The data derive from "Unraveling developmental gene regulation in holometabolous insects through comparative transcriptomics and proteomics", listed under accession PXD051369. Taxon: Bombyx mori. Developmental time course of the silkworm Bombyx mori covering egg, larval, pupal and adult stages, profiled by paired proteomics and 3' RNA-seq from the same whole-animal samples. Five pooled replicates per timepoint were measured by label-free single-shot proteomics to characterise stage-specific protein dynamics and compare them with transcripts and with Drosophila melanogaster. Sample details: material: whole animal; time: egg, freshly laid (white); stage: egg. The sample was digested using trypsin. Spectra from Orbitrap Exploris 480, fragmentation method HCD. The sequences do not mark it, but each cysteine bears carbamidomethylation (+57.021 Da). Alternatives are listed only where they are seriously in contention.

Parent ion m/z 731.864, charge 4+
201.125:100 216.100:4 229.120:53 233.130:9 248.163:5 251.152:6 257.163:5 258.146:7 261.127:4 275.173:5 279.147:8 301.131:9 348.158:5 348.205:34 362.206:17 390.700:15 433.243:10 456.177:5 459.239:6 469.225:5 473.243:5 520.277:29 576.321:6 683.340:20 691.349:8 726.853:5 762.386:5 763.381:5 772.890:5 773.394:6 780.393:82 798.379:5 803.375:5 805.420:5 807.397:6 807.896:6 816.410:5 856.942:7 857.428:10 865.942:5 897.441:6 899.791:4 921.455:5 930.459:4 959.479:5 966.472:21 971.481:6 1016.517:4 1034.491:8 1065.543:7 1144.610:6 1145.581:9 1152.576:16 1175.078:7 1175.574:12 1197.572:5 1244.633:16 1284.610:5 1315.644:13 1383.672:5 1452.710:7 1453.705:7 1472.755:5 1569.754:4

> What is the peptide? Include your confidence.
VEPLHPDQDQTLVHYSVWPYSASQK [very strong]

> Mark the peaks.
275.173 -> y2+, 362.206 -> y3+, 433.243 -> y4+, 520.277 -> y5+, 683.340 -> y6+, 780.393 -> y7+, 390.700 -> y7++, 966.472 -> y8+, 1065.543 -> y9+, 1152.576 -> y10+, 1315.644 -> y11+, 1452.710 -> y12+, 726.853 -> y12++, 1175.078 -> y20++, 229.120 -> b2+, 576.321 -> b5+, 1472.755 -> b13+, 930.459 -> b16++, 257.163 -> y2-H2O+, 258.146 -> y2-NH3+, 762.386 -> y7-H2O+, 921.455 -> b16-H2O++, 971.481 -> b17-NH3++, 201.125 -> a2+, 216.100 -> internal SQ, 233.130 -> internal PY-CO, 251.152 -> internal LH, 261.127 -> internal PY, 301.131 -> internal HY, 348.158 -> internal PYS, 348.205 -> internal PLH, 456.177 -> internal PDQD, 1175.574 -> y20++ iso1, 1453.705 -> y12+ iso1

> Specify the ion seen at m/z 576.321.
The identity of the m/z 576.321 peak is b5+: the first 5 residues (VEPLH), charge 1+.

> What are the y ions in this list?
y2, y3, y4, y5, y6, y7, y8, y9, y10, y11, y12 and y20.

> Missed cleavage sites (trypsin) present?
No missed sites.

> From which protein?
Vitellogenin (VG, Q27309), residues 1033 to 1057; the same sequence is also encoded elsewhere (other genes: 1).